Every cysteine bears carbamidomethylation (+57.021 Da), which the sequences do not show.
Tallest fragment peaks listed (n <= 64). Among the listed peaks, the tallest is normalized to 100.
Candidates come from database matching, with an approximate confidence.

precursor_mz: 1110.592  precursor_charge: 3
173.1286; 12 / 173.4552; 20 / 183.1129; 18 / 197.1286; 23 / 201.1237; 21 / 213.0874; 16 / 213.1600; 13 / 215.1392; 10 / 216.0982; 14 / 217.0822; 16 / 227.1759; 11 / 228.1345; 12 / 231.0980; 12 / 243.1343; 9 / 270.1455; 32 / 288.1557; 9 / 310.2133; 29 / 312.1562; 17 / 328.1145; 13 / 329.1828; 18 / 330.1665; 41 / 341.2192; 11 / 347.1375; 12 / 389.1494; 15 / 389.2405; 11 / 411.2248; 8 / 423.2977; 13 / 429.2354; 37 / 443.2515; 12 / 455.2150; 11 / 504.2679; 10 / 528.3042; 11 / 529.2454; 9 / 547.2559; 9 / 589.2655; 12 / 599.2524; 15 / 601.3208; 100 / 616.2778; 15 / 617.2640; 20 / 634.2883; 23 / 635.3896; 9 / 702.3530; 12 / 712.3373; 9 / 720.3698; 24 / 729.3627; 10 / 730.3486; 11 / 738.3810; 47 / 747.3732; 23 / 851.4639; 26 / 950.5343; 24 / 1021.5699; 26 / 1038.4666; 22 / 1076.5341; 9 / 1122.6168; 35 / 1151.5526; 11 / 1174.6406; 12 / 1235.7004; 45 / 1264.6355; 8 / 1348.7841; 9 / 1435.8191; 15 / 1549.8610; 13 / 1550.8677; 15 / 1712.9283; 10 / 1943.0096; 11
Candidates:
1) ISSMTNLISEIVVTEYNSILTAVIHPDLEK (prob. 99%)
Modifications: none; Calculated mass: 3328.7476 Da; Explained intensity: 79%; Bond coverage: 19 of 29; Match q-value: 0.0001; Protein's organism: Fusobacterium nucleatum; Observed mass: 3328.754 Da
Labelled peaks: [(601.3208, "y5"), (738.3810, "y6"), (1235.7004, "y11"), (330.1665, "int. ISE"), (429.2354, "int. SEIV"), (1122.6168, "y10"), (270.1455, "b3-H2O"), (851.4639, "y7"), (1021.5699, "y9"), (950.5343, "y8"), (720.3698, "y6-H2O"), (747.3732, "b7"), (197.1286, "int. LT-H2O"), (634.2883, "b6"), (201.1237, "b2"), (617.2640, "b6-NH3"), (329.1828, "int. TNL"), (183.1129, "b2-H2O"), (312.1562, "int. ISE-H2O"), (217.0822, "int. SE"), (213.0874, "int. PD"), (1550.8677, "y14 M+1"), (616.2778, "b6-H2O"), (1435.8191, "y13"), (216.0982, "int. TN"), (213.1600, "int. IV"), (1549.8610, "y14"), (228.1345, "int. NL"), (173.1286, "a2"), (347.1375, "int. MTN"), (231.0980, "int. TE"), (443.2515, "int. LISE"), (730.3486, "b7-NH3"), (341.2192, "int. NLI"), (227.1759, "int. LI"), (389.2405, "y3"), (455.2150, "int. PDLE"), (1943.0096, "y17"), (1712.9283, "y15"), (729.3627, "b7-H2O"), (504.2679, "y4"), (215.1392, "int. LT"), (1076.5341, "b10"), (243.1343, "int. EI"), (288.1557, "b3"), (1348.7841, "y12")]

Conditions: Species of origin: Fusobacterium nucleatum subsp. nucleatum ATCC 23726. Proteins were proteolysed with trypsin. The peptide ions were fragmented by HCD; the mass spectrometer was Orbitrap Fusion.